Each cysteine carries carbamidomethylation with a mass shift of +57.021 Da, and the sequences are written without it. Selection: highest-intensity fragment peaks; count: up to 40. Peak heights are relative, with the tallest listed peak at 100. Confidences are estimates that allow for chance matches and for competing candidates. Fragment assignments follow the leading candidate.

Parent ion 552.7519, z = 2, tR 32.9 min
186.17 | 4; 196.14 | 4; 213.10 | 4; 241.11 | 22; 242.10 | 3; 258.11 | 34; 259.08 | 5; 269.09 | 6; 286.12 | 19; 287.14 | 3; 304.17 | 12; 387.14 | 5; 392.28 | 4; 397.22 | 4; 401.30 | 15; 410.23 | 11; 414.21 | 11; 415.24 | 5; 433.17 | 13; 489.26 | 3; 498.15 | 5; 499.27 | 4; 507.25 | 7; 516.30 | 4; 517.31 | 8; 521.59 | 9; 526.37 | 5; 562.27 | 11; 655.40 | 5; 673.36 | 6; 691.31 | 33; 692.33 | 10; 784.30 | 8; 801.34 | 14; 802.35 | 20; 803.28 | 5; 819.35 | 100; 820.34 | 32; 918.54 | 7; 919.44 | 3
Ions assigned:
| m/z | ion |
|---|---|
| 304.17 | y2 |
| 433.17 | y3 |
| 562.27 | y4 |
| 691.31 | y5 |
| 819.35 | y6 |
| 410.23 | y6^2 |
| 918.54 | y7 |
| 286.12 | b2 |
| 414.21 | b3 |
| 801.34 | b6 |
| 673.36 | y5-H2O |
| 802.35 | y6-NH3 |
| 401.30 | y6-H2O^2 |
| 269.09 | b2-NH3 |
| 397.22 | b3-NH3 |
| 526.37 | b4-NH3 |
| 655.40 | b5-NH3 |
| 784.30 | b6-NH3 |
| 258.11 | a2 |
| 692.33 | y5+i |
| 803.28 | y6-NH3+i |
| 820.34 | y6+i |
| 919.44 | y7+i |
Candidates, best first:
  WVQEEEER | 0.99
Modifications: none; Calculated mass: 1103.4884 Da; Intensity explained: 80%; Cleavages seen: 6 of 7; Residues whose order the peaks leave open: E7-R8

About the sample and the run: Organisms in this study: Mesomycoplasma hyopneumoniae 232 and Mycoplasma feriruminatoris. Digestion enzyme: trypsin. Spectra were recorded on LTQ Orbitrap Velos using CID fragmentation. Fragment masses are of low resolution, good to about 0.5 m/z.